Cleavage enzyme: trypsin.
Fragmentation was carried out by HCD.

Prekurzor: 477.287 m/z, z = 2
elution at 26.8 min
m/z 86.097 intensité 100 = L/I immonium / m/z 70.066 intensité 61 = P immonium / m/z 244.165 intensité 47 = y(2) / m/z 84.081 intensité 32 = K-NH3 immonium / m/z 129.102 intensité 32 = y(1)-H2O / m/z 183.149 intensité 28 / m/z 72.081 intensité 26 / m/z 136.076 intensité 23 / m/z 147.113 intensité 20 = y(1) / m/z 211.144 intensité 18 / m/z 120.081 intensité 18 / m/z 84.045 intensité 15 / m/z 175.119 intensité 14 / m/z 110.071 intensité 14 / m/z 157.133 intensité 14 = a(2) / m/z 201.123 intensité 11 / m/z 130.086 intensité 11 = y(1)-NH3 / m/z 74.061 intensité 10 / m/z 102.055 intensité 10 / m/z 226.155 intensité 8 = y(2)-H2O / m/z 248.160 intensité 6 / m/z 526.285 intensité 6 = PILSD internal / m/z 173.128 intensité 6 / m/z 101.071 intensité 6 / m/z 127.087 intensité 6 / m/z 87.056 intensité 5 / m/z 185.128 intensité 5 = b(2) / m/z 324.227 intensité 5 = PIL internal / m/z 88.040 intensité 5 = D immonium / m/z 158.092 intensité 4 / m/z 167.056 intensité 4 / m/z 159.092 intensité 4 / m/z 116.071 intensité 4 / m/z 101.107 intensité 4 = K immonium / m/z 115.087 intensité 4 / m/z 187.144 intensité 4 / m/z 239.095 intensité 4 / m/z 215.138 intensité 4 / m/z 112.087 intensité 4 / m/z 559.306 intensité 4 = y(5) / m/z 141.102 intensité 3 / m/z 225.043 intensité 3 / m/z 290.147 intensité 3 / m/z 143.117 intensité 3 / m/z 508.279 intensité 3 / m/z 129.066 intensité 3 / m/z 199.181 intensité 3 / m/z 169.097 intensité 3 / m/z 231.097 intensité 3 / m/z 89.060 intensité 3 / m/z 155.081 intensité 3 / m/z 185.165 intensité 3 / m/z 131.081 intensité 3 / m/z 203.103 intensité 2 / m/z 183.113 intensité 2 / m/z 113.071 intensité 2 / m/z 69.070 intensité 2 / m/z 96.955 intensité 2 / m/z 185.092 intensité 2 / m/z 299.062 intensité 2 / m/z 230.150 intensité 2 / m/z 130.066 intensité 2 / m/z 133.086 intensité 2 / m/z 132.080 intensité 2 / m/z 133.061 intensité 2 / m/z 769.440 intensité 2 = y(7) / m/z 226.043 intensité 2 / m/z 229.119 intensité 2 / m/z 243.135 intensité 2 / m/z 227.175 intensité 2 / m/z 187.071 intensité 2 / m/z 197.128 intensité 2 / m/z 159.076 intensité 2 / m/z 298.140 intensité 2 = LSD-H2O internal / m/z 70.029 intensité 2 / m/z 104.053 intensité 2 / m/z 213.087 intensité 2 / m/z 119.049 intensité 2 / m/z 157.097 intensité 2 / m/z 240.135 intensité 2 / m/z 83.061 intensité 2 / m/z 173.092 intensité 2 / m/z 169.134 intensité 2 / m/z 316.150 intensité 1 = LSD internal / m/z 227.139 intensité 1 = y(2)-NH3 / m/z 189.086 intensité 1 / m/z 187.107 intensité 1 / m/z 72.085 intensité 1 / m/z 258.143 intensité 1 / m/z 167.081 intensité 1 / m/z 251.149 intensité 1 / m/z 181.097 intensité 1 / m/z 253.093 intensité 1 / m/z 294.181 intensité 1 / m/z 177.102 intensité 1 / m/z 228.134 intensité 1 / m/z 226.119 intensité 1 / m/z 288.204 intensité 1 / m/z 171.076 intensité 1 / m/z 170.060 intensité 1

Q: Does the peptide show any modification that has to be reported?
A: The answer is no.

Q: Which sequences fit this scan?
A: LAPILSDPK, 0.90